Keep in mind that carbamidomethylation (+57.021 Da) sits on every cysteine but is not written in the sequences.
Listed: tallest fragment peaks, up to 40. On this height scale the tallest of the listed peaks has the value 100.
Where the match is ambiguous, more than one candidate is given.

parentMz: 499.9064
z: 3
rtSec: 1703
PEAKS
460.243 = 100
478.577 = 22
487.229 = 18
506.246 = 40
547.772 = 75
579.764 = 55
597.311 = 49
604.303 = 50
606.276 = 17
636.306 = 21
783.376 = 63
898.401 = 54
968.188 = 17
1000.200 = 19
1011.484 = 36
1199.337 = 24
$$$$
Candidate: PEIM[Oxidation]LDGEHGIDR
Match probability: 99%
Not ruled out: none close
Molecular formula: C62H100N18O23S
Error: +3.0 ppm
Intensity explained: 56%
Neutral mass: 1496.697 Da
Specificity: one end was not made by the enzyme
Order not fixed by the main ion series: P1-E2, G7-E8, H9-R13
Peak labels: 506.25 -> y9++ | 579.76 -> y10++ | 597.31 -> y5 | 604.30 -> y11-CH4SO++ | 636.31 -> y11++ | 783.38 -> y7 | 898.40 -> y8 | 1011.48 -> y9

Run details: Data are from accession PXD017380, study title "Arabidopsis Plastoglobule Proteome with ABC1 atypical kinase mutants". Material from Arabidopsis thaliana was analysed. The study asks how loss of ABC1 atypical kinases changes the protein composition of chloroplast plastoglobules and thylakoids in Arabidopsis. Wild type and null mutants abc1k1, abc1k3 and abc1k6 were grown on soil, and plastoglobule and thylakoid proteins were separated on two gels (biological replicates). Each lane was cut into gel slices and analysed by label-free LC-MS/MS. The digestion used trypsin. Instrument | Q Exactive.